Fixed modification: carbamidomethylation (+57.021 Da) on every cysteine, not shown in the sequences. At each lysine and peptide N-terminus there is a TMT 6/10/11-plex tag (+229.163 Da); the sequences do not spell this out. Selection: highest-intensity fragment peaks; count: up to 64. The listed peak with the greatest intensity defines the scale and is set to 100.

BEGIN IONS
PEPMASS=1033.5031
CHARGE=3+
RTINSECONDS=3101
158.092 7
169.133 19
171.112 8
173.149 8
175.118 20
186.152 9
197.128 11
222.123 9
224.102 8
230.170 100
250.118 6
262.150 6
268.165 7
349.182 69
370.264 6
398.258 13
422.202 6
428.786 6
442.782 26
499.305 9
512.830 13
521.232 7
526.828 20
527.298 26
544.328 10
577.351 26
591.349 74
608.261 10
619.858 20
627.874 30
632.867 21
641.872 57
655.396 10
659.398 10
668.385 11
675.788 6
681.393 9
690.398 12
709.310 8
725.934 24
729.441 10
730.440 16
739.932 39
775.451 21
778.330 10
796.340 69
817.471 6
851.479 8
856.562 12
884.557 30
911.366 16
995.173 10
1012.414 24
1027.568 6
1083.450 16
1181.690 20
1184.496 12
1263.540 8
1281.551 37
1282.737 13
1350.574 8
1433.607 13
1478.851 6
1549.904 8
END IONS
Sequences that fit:
1) PAEKPAETPVATS[Phospho]PTATDSTSGDSSR, probability 0.98
Molecular formula: C120[13C]8H211N32[15N]2O52P | Bond coverage: 21 of 25 | From protein: UV excision repair protein RAD23 homolog B (RAD23B, P54727) | Protein positions: 148-173 | Residues the ladder does not order: P1-A2, P5-A6, T12-S13, G22-D23
Annotation:
158.092 y1-NH3
169.133 PV-CO internal
171.112 VA internal
175.118 y1
197.128 PV internal
230.170 cleaved tag
262.150 y2
268.165 PVA internal
349.182 y3
370.264 a2
398.258 b2
442.782 b4(2+)
499.305 a3
521.232 y5
526.828 b6(2+)
527.298 b3
591.349 b7(2+)
608.261 y6
632.867 b8-H2O(2+)
641.872 b8(2+)
655.396 AEKP internal
675.788 y14-H3PO4(2+)
681.393 b9-H2O(2+)
690.398 b9(2+)
709.310 y7
739.932 b10(2+)
775.451 b11(2+)
778.330 y8-H2O
796.340 y8
856.562 a4
884.557 b4
911.366 y9
1012.414 y10
1083.450 y11
1181.690 b7
1184.496 y12
1263.540 y13-H2O
1281.551 y13
1282.737 b8
1350.574 y14-H3PO4
1478.851 b10
1549.904 b11

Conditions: Source organism: Homo sapiens. Sample details: material: biliary tract cancer cells; strain: KKU-100; time: 15 min; extract: Fe(III)-IMAC phosphopeptide enrichment. Digestion: trypsin. Measured on Q Exactive.